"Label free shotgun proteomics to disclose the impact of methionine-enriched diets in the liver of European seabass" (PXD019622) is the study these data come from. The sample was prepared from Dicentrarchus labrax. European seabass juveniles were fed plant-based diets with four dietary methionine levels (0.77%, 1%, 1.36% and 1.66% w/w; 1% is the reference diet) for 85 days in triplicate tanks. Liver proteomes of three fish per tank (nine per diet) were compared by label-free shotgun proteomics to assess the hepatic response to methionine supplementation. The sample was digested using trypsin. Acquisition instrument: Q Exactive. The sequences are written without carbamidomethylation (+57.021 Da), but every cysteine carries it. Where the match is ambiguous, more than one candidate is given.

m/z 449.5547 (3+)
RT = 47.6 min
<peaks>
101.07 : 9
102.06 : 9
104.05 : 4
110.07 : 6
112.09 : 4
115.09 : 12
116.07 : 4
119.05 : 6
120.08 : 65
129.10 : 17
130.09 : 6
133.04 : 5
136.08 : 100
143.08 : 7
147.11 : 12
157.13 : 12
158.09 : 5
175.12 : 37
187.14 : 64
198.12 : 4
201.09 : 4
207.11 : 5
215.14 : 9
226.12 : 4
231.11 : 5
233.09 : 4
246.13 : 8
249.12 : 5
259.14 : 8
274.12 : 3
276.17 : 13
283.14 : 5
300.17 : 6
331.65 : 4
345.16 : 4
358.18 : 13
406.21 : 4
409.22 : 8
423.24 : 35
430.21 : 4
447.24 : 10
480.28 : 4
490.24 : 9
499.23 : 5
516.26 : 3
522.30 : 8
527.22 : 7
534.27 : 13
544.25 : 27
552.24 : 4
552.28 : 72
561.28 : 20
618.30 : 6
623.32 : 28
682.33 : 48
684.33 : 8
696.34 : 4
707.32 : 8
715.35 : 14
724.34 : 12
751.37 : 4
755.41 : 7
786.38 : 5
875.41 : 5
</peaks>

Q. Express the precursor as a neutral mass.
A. 1345.642 Da, obtained as 3 × (m/z − 1.00728).

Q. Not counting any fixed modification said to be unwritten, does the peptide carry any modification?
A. No, none.

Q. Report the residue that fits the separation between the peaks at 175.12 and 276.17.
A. For a gap of 101.05, the match is threonine (T), with residue mass 101.05.

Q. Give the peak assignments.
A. y1+ +R (175.12); y2+ +T (276.17); y3+ +F (423.24); y4+ +E (552.28); y5+ +A (623.32); y6+ +Y (786.38); b3+ +KGN (300.17); b4+ +F (447.24); b5+ +N (561.28); b6+ +Y (724.34); y1-NH3+ (158.09); y2-NH3+ (259.14); y3-NH3+ (406.21); y4-H2O+ (534.27); b3-NH3+ (283.14); b4-NH3+ (430.21); b5-NH3+ (544.25); b6-NH3+ (707.32); a6+ (696.34); internal AE (201.09); internal FT-H2O (231.11); internal FT (249.12); imm. E (102.06); imm. R-NH3 (112.09); imm. F (120.08); imm. Y (136.08)

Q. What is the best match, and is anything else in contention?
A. KGNFNYAEFTR
How sure: 99%

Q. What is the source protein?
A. EF-hand domain-containing protein (myl9b, A0A8P4KSD3), residues 152 to 162; number of other genes with the same peptide: 1.

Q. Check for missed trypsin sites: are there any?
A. Cleavage did not occur after K1; the total is 1.

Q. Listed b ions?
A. b3, b4, b5 and b6.